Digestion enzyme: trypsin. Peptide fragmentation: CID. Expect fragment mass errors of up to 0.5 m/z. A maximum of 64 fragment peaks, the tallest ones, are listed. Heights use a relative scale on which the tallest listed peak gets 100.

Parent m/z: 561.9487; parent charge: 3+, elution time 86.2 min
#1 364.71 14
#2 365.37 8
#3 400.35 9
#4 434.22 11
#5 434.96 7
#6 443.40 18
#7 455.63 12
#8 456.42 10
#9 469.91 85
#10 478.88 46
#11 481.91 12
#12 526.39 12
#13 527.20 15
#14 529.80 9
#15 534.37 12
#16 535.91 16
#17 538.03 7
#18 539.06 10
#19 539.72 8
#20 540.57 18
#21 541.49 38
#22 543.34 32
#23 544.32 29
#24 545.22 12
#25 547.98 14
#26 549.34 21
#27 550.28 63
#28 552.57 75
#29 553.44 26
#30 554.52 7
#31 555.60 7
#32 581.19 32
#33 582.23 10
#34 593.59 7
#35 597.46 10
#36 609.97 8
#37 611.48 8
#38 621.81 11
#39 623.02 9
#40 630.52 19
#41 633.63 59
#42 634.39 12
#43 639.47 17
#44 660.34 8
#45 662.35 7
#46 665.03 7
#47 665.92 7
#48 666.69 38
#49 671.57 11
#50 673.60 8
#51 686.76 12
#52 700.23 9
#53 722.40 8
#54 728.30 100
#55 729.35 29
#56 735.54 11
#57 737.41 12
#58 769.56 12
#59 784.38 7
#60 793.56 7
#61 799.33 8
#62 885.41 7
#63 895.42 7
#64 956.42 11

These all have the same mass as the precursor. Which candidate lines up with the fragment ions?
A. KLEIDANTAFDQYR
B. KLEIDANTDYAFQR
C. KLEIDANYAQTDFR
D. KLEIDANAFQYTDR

(A)

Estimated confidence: firm
Explained peaks:
581.19 y4
728.30 y5
364.71 y5++
799.33 y6
400.35 y6++
543.34 y9++
784.38 b7
885.41 b8
443.40 b8++
956.42 b9
478.88 b9++
552.57 b10++
609.97 b11++
469.91 b9-H2O++
582.23 y4 M+1
729.35 y5 M+1